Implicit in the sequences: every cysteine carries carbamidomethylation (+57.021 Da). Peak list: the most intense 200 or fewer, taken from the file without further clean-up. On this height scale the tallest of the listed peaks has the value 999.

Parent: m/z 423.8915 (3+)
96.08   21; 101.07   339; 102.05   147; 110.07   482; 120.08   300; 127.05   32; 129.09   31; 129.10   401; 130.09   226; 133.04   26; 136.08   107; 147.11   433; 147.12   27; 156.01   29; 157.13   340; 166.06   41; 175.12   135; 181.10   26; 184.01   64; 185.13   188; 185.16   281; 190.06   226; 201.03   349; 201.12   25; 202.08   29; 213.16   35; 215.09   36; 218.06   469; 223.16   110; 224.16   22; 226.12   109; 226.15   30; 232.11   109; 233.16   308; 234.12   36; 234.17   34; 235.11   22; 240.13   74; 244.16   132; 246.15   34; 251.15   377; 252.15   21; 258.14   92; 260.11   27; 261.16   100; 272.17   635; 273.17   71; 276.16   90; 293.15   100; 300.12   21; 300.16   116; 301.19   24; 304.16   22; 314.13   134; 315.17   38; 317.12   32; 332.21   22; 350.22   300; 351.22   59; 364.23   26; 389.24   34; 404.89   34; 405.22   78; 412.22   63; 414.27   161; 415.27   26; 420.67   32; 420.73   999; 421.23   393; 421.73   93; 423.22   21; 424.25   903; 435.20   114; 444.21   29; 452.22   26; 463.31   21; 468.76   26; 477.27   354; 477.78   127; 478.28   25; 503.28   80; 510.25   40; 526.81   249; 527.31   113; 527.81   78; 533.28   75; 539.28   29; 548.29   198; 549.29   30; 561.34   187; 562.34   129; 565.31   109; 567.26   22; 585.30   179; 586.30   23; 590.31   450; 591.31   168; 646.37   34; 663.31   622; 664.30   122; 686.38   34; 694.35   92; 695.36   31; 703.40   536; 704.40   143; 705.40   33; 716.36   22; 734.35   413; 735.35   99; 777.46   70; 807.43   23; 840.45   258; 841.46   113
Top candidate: GCVLHISNLEK (very high, 99%)
Backbone bonds with an ion: 10 of 10
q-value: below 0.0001
Species: Nasonia vitripennis
Neutral mass: 1268.653 Da
Stretches of unproven order: none
Identified fragments: 102.05: immonium E, 110.07: immonium H, 129.10: y(1)-18, 130.09: y(1)-17, 133.04: immonium C(cam), 147.11: y(1), 190.06: a(2), 218.06: b(2), 258.14: y(2)-18, 276.16: y(2), 315.17: int ISN, 317.12: b(3), 350.22: int VLH, 351.22: int VLH 13C, 364.23: int LHI, 389.24: y(3), 404.89: y(10)^3+, 420.73: y(7)^2+, 421.23: y(7)^2+ 13C, 421.73: y(7)^2+ 13C2, 444.21: int SNLE, 452.22: int HISN, 468.76: y(8)-17^2+, 477.27: y(8)^2+, 477.78: y(8)^2+ 13C, 478.28: y(8)^2+ 13C2, 503.28: y(4), 510.25: int CVLH, 526.81: y(9)^2+, 527.31: y(9)^2+ 13C, 527.81: y(9)^2+ 13C2, 539.28: a(5), 567.26: b(5), 590.31: y(5), 591.31: y(5) 13C, 703.40: y(6), 704.40: y(6) 13C, 840.45: y(7), 841.46: y(7) 13C

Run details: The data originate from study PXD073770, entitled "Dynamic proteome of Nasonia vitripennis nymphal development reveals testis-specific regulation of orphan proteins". Species of origin: Nasonia vitripennis. Digestion of the proteins employed trypsin. Measurements were performed with Q Exactive HF as the instrument.